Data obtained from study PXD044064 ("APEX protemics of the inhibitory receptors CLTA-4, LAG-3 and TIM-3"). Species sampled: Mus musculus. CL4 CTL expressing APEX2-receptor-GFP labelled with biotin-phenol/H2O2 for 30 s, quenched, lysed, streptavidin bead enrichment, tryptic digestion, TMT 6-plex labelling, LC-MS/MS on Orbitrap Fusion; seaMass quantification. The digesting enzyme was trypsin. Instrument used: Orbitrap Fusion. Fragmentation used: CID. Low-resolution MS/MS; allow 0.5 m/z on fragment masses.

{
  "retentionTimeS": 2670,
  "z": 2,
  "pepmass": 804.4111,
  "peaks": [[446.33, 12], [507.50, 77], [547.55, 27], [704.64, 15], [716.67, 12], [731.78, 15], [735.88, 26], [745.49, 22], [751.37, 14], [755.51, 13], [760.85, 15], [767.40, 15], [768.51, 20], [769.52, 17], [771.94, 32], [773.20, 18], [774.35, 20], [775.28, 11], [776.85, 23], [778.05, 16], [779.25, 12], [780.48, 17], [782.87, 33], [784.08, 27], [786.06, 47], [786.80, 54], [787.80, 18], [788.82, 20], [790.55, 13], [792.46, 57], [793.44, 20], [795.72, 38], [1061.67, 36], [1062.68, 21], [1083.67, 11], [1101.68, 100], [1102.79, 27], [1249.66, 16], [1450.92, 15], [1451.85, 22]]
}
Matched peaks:
mz,ion
507.50,y5
1061.67,y10
1249.66,y12
446.33,b2
547.55,b3
1101.68,b8
755.51,b5-NH3
1083.67,b8-H2O
795.72,parent-H2O 2+
1062.68,y10 M+1
1102.79,b8 M+1
Candidates:
- (tmt)-ESTPQTLDSSASR	very likely, 90%
Modified residues: a TMT 6/10/11-plex tag on the N-terminus; Theoretical neutral mass: 1606.8001 Da; Precursor mass error: +4.7 ppm; Matched intensity: 37%; Bond coverage: 4 of 12; From protein: Proliferation marker protein Ki-67 (Mki67, E9PVX6); Measured neutral mass: 1606.808 Da